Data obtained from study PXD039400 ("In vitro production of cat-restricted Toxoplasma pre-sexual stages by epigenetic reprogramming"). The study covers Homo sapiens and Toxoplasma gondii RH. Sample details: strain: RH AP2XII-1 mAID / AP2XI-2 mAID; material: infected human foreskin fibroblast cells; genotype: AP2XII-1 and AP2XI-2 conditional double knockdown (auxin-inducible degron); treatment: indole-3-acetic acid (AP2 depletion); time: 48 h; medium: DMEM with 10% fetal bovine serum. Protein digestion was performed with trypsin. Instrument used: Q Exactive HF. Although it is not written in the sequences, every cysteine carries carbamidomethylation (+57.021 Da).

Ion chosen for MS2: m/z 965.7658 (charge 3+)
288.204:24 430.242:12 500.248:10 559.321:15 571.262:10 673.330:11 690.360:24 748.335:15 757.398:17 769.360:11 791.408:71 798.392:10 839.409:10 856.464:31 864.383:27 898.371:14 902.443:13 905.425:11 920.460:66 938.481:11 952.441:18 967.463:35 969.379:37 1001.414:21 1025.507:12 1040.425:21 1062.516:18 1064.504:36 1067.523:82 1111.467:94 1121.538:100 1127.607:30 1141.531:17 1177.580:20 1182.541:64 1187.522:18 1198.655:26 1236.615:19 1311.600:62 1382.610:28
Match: AASGDTEEAHAAPFASAEDFETMVGDLR
Est. probability: 90%
Not ruled out: nothing close
PTMs: none
Theoretical neutral mass: 2894.2665 Da
Precursor error: +3.1 ppm
Explained intensity: 54%
Backbone bonds with an ion: 12 of 27
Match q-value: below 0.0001
Protein: Kelch motif domain-containing protein (BN1205_072700, B9QAT4)
Assignments:
288.204 24 y2
430.242 12 n/a
500.248 10 n/a
559.321 15 y5
571.262 10 n/a
673.330 11 y6-NH3
690.360 24 y6
748.335 15 b16-H2O^2+
757.398 17 n/a
769.360 11 n/a
791.408 71 y7
798.392 10 n/a
839.409 10 n/a
856.464 31 n/a
864.383 27 n/a
898.371 14 n/a
902.443 13 y8-H2O
905.425 11 n/a
920.460 66 y8
938.481 11 n/a
952.441 18 n/a
967.463 35 n/a
969.379 37 b10
1001.414 21 n/a
1025.507 12 n/a
1040.425 21 b11
1062.516 18 n/a
1064.504 36 n/a
1067.523 82 y9
1111.467 94 b12
1121.538 100 n/a
1127.607 30 n/a
1141.531 17 n/a
1177.580 20 n/a
1182.541 64 y10
1187.522 18 n/a
1198.655 26 n/a
1236.615 19 n/a
1311.600 62 y11
1382.610 28 y12